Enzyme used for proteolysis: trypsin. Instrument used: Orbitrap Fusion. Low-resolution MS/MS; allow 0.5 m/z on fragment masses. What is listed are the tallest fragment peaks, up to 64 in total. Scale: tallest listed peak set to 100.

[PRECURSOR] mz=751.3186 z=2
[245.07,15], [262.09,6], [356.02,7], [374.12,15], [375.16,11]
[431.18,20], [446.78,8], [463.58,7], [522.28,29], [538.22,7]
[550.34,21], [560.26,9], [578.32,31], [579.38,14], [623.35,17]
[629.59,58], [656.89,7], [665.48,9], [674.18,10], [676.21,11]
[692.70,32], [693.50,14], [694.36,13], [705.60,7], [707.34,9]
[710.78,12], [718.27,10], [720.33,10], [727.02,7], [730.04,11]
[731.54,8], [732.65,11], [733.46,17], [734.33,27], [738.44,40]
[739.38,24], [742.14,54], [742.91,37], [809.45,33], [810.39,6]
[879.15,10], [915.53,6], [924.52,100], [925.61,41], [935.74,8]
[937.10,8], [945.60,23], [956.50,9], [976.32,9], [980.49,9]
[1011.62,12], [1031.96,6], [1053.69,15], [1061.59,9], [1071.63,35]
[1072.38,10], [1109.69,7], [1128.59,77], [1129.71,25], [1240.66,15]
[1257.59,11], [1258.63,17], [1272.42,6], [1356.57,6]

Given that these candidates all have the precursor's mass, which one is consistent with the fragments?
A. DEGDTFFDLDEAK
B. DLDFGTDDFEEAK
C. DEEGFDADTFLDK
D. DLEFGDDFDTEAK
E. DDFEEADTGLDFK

Result: C, DEEGFDADTFLDK. In terms of matched b and y ions, the counts are 5 for A, 6 for B, 19 for C, 3 for D and 5 for E.

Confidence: 99%
Peak annotations: 245.07 is b2; 262.09 is y2; 356.02 is b3-H2O; 374.12 is b3; 431.18 is b4; 522.28 is y4; 550.34 is a5; 560.26 is b5-H2O; 578.32 is b5; 579.38 is b5+i; 623.35 is y5; 629.59 is y11(2+); 738.44 is y6; 739.38 is y6+i; 742.14 is precursor-H2O(2+); 809.45 is y7; 810.39 is y7+i; 924.52 is y8; 925.61 is y8+i; 980.49 is b9; 1071.63 is y9; 1128.59 is y10; 1129.71 is y10+i; 1240.66 is b11 or y11-NH3; 1257.59 is y11